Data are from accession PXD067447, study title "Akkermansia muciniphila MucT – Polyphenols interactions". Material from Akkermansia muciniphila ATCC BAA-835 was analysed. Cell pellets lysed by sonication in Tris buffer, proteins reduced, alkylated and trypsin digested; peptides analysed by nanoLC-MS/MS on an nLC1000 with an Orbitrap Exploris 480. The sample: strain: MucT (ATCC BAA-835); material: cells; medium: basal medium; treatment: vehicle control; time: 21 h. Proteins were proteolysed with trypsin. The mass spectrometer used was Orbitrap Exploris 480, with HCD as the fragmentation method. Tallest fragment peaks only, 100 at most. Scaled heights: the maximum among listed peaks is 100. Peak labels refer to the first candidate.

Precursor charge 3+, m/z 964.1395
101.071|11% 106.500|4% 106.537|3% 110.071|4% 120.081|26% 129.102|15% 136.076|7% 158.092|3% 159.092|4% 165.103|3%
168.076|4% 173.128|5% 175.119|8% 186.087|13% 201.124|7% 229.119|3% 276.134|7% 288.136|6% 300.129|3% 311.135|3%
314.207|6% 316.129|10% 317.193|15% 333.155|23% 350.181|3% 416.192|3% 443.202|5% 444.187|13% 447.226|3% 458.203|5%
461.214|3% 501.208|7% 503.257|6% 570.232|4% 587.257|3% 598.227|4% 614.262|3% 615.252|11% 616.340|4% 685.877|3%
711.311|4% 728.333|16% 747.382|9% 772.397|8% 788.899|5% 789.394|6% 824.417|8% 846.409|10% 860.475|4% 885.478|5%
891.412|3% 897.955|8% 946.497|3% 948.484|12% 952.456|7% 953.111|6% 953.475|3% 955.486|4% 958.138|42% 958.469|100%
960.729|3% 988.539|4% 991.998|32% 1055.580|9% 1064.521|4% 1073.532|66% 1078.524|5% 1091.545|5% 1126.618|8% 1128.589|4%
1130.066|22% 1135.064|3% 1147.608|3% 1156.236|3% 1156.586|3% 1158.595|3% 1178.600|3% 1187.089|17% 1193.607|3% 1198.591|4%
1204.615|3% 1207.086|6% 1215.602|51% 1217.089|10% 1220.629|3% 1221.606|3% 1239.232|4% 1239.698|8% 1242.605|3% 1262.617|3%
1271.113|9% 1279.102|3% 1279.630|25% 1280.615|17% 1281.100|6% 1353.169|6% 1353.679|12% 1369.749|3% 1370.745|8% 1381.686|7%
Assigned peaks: 101.071 a1, 120.081 F immonium, 136.076 Y immonium, 158.092 a2, 168.076 b2-H2O, 175.119 y1, 186.087 b2, 229.119 int(DL), 276.134 int(FQ), 300.129 int(QGN), 316.129 b3-NH3, 317.193 y3, 333.155 b3, 443.202 b4-H2O, 444.187 b4-NH3, 461.214 b4, 501.208 b5-NH3, 503.257 y5, 614.262 b6-H2O, 615.252 b6-NH3, 616.340 y6, 728.333 b7-NH3, 747.382 y7, 788.899 y14^2, 824.417 y15^2, 860.475 y8, 891.412 b8-NH3, 897.955 y16^2, 948.484 y17^2, 958.138 p-H2O^3, 958.469 p-NH3^3, 988.539 y9, 991.998 y18^2, 1064.521 y19-H2O^2, 1073.532 y19^2, 1091.545 y10, 1130.066 y20^2, 1187.089 y21^2, 1204.615 y11, 1207.086 y22-NH3^2, 1215.602 y22^2, 1271.113 y23-NH3^2, 1279.102 b23-NH3^2, 1279.630 y23^2, 1353.169 y24^2, 1353.679 y24^2+i, 1381.686 y25^2
Candidate: QGFQGNIYSTFATRDLCQLMLADAAR (likely); alternatively QGFQGNIYSTFATRDLCQIMLADAAR (unlikely)
I/L variants: identical fragment masses.
Neutral mass: 2889.397 Da
Further peaks fit a co-eluting peptide: TVLVGPNGAGKSTLLKILAGIIPIDSGQR (3+, m/z 963.57): 201.124 b2, 314.207 b3, 772.397 y7, 885.478 y8, 1055.580 y10, 1126.618 y11